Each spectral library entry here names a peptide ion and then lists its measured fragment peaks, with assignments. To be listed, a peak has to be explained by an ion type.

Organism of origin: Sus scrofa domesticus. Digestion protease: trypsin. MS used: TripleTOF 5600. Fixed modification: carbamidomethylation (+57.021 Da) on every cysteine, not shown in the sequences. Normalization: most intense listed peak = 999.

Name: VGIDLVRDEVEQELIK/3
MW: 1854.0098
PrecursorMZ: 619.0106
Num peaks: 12
147.113 93 y1
258.109 62 int EQ
260.198 62 y2
270.178 62 b3
373.285 62 y3
679.369 93 y11^2
735.912 249 y12^2
793.422 521 y13^2
878.483 999 y15^2
997.532 312 b9
1698.911 249 y14
1855.021 133 parent
Match confidence: almost certain, 99%

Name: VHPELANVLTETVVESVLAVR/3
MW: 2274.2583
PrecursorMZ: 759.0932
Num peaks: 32
175.120 43 y1
199.110 43 int PE-CO
209.142 43 a2
227.105 87 int PE
237.136 276 b2
274.184 43 y2
285.158 65 int ANV
299.171 43 int LAN
345.223 87 y3
458.311 130 y4
525.272 109 int PELAN
537.809 65 b10^2
557.380 174 y5
644.341 114 b12-NH3^2
644.414 303 y6
647.350 87 b6
693.380 109 b13-H2O^2
761.397 217 b7
773.456 664 y7
860.453 450 b8
872.515 999 y8
971.579 366 y9
973.550 346 b9
1056.593 93 b10-H2O
1072.638 236 y10
1074.582 43 b10
1203.647 23 b11
1284.740 65 y12-H2O
1286.665 153 b12-H2O
1302.724 152 y12
1403.766 43 b13
1415.800 43 y13
Match confidence: almost certain, 99%